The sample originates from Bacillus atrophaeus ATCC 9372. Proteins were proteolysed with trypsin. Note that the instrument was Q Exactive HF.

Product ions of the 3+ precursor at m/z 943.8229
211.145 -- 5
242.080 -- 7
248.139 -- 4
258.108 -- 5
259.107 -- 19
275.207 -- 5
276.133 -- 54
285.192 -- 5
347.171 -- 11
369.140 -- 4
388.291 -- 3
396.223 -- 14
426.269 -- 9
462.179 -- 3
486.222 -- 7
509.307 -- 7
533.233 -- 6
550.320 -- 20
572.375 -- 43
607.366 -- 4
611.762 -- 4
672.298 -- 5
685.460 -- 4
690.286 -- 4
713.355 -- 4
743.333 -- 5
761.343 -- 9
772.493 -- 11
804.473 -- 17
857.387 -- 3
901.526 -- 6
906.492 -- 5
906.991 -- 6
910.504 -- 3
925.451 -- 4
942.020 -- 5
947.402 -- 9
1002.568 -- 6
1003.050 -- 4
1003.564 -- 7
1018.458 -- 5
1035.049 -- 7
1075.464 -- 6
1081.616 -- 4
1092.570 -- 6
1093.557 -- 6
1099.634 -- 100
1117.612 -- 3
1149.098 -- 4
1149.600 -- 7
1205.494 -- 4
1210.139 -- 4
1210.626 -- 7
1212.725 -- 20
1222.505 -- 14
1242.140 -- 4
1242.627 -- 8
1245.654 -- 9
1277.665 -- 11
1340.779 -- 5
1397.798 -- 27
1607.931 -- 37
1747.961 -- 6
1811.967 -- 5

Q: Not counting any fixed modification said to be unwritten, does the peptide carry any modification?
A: Yes, it carries oxidation on M11.

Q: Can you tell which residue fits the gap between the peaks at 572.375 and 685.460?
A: The spacing comes out at 113.085. That corresponds to leucine or isoleucine (L/I), residue mass 113.084.

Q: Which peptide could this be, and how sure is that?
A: FQAGELDWAGM[Oxidation]PLGQLPTESLPSLKK (0.99)

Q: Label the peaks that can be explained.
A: 1099.634 is y(10), 276.133 is b(2), 572.375 is y(5), 1607.931 is y(15), 1397.798 is y(13), 1212.725 is y(11), 550.320 is y(10) 2+, 259.107 is b(2)-NH3, 804.473 is y(15) 2+, 396.223 is internal PLGQ, 1222.505 is b(11), 772.493 is y(7), 347.171 is b(3), 1277.665 is y(24) 2+, 426.269 is internal PSLK, 761.343 is b(7), 1035.049 is y(19) 2+, 1149.600 is y(21) 2+ 13C, 509.307 is internal PLGQL, 1003.564 is y(9) 13C, 1002.568 is y(9), 906.991 is y(17) 2+ 13C, 533.233 is b(5), 901.526 is y(8), 1092.570 is y(20) 2+, 211.145 is internal PL, 906.492 is y(17) 2+, 1811.967 is y(17), 275.207 is y(2), 1340.779 is y(12), 1018.458 is b(9), 258.108 is internal AGE, 942.020 is y(18) 2+, 743.333 is b(7)-H2O, 1003.050 is y(19)-CH4SO 2+, 1210.139 is y(23)-CH4SO 2+, 1242.140 is y(23) 2+, 248.139 is a(2), 1149.098 is y(21) 2+, 1081.616 is y(10)-H2O, 685.460 is y(6), 1205.494 is b(11)-NH3, 462.179 is internal WAGM[Oxidation], 388.291 is y(3)

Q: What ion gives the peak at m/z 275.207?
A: The ion at m/z 275.207 is y(2), corresponding to the last 2 residues (KK), charge 1+.

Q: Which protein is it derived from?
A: Oligopeptide ABC transporter (Binding lipoprotein) (BATR1942_03350, A0ABM5LUU7), residues 263 to 288.

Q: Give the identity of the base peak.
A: The peak at m/z 1099.634 is the ion y(10), which here means the last 10 residues (PTESLPSLKK), charge 1+.